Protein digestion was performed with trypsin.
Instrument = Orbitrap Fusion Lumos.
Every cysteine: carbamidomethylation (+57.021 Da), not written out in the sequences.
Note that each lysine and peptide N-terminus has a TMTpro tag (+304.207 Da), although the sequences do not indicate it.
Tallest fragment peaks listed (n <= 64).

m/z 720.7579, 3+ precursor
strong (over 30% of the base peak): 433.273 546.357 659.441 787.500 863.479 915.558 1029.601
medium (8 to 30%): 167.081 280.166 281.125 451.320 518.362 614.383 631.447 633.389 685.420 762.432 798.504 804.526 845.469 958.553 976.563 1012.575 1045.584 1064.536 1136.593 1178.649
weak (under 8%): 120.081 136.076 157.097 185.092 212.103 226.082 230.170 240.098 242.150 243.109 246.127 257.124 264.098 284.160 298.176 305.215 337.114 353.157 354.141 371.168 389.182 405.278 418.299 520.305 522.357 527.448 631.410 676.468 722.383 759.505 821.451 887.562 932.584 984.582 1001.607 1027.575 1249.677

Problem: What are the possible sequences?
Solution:
- QSLETICLLLAYK - 0.99

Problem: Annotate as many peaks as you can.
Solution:
136.08 → imm Y
305.22 → whole tag
405.28 → a1
433.27 → b1
451.32 → y1
520.31 → b2
614.38 → y2
633.39 → b3
685.42 → y3
762.43 → b4
798.50 → y4
845.47 → b5-H2O
863.48 → b5
958.55 → b6-H2O
976.56 → b6
1136.59 → b7
1249.68 → b8
Probably mixed in: TAMNVNEIFMAIAK, charge 3, m/z 721.07; its peaks: y2 522.36, b4 722.38, b5 821.45, y6 984.58, b7 1064.54